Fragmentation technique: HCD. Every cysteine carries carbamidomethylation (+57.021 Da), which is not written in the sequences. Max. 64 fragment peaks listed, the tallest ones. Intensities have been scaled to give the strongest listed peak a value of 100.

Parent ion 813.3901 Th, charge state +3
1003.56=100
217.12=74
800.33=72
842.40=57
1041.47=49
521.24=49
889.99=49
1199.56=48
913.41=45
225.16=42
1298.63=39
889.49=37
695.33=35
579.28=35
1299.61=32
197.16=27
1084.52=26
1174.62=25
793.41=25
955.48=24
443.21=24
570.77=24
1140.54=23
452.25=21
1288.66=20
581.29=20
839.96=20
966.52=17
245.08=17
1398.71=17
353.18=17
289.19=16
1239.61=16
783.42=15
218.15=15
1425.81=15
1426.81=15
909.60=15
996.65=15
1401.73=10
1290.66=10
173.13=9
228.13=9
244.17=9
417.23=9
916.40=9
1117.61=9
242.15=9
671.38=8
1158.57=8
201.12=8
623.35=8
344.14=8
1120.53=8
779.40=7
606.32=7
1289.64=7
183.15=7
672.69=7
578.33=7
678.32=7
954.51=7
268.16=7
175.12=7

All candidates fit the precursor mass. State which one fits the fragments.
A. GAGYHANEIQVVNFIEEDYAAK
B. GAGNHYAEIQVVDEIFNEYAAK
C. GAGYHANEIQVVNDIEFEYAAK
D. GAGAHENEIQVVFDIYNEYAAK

Choose B, GAGNHYAEIQVVDEIFNEYAAK. Matches among the b and y ions: 12 for A, 17 for B, 13 for C and 5 for D.

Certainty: confident
Peak labels: {"y2-NH3": 201.12, "y2": 218.15, "internal QV": 228.13, "internal IQ": 242.15, "internal DE": 245.08, "y3": 289.19, "internal VDE": 344.14, "internal VVDE": 443.21, "y4": 452.25, "b10++": 521.24, "b11++": 570.77, "y5": 581.29, "y6": 695.33, "b8": 800.33, "y7": 842.40, "b9": 913.41, "y8": 955.48, "b10": 1041.47, "y9": 1084.52, "b11": 1140.54, "y10": 1199.56, "b12": 1239.61, "y11": 1298.63}